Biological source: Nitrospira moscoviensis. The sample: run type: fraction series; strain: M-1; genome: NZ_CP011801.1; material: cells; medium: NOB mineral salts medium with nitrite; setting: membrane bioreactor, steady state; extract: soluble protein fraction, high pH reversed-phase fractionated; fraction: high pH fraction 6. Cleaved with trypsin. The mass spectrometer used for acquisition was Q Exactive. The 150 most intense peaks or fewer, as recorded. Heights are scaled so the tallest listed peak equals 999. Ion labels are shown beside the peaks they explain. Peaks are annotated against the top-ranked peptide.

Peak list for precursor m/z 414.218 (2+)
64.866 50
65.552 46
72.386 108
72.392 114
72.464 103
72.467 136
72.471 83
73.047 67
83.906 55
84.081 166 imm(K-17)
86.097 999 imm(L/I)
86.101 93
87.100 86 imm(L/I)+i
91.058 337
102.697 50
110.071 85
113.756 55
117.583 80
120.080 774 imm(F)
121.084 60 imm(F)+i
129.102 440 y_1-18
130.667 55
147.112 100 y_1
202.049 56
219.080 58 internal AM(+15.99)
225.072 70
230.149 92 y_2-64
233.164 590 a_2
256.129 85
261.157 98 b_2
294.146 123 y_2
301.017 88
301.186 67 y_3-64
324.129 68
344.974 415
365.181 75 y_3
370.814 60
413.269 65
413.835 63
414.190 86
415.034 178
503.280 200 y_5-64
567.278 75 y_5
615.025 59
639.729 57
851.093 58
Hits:
1. FITTAM(+15.99)K: high, 98%
Modified residues: oxidation on M6
Chemical formula: C37H62N8O11S
Share of listed intensity explained: 58%
Taxon: Nitrospira moscoviensis
Residues the ladder does not order: F1-I2